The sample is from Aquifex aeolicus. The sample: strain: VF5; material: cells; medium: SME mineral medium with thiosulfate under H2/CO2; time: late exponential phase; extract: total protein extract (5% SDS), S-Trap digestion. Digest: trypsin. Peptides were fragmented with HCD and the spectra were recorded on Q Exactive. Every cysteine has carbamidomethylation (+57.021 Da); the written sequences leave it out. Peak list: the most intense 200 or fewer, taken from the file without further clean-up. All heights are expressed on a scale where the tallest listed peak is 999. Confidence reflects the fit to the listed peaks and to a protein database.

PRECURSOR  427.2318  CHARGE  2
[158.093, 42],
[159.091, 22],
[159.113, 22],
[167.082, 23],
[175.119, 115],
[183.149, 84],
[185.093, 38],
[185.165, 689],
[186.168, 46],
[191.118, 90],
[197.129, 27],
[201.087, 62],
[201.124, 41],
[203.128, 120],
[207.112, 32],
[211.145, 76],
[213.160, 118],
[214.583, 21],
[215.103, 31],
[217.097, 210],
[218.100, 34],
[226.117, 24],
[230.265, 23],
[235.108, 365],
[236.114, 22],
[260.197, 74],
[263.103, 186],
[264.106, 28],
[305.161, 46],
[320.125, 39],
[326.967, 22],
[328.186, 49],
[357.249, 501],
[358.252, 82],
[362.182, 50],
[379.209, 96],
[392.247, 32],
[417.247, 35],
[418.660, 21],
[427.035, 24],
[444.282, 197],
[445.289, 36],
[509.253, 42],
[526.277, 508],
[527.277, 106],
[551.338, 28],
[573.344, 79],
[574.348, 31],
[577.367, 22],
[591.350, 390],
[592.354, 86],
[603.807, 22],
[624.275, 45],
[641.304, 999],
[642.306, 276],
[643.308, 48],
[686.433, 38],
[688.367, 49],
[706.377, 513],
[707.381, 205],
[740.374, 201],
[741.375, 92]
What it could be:
  LVDFGFR (very high, 99%)
Modified residues: none
Molecular formula: C41H60N10O10
Error: -0.4 ppm
Cleavages seen: 5 of 6
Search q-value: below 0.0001
Protein: Nicotinate phosphoribosyltransferase (aq_1056, O67155)
Taxon: Aquifex aeolicus
Order taken from the database: G5-F6
What each peak is:
- y5, 641.304
- a2, 185.165
- y4, 526.277
- y5 iso1, 642.306
- y6, 740.374
- b2, 213.160
- y1, 175.119
- y4 iso1, 527.277
- y3, 379.209
- y6 iso1, 741.375
- y3-NH3, 362.182
- b3, 328.186
- y5 iso2, 643.308
- y2-NH3, 305.161
- a2 iso1, 186.168
- y5-NH3, 624.275
- y4-NH3, 509.253
- y1-NH3, 158.093
- internal DFG, 320.125
- internal VD, 215.103
Further peaks fit a co-eluting peptide: FDFSPLK [z=2] - y2 260.197, b2 263.103, y3 357.249, y4 444.282, y5 591.350, y6 706.377